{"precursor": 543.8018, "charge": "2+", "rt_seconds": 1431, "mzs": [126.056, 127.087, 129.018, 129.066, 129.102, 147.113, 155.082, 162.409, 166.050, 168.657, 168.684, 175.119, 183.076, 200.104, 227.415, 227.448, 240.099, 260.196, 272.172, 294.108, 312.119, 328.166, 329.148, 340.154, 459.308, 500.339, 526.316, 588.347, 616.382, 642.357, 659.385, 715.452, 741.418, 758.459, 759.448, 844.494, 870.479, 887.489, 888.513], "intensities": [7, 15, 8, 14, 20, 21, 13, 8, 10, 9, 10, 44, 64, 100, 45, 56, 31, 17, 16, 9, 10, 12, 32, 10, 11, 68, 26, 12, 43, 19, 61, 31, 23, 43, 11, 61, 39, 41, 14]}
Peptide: AQEVAELK(+43.01)R [90%]
PTMs: carbamylation on K8 | Theoretical neutral mass: 1085.5829 Da | Cleavages seen: 6 of 8 | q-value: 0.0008 | From protein: pre-rRNA 2'-O-ribose RNA methyltransferase FTSJ3 (FTSJ3, Q8IY81) | Residues the ladder does not order: A1-Q2, L7-K8
Peaks accounted for:
ion	m/z
b2	200.10
b2-NH3	183.08
y5	659.39
y1	175.12
y6	758.46
y7	887.49
y7-NH3	870.48
b3	329.15
y6-NH3	741.42
y5-NH3	642.36
y4	588.35
y3	459.31
b3-NH3	312.12

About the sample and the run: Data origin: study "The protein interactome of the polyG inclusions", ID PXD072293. Biological source: Homo sapiens. Recorded for this sample: strain: HEK293T; material: cells; genotype: nuclear polyG-EGFP overexpression; treatment: transfection with polyG-EGFP plasmid; time: 48 hours post transfection; extract: purified sarcosyl-insoluble inclusion fraction. Proteolytic enzyme: trypsin. Measured on timsTOF Pro (HCD).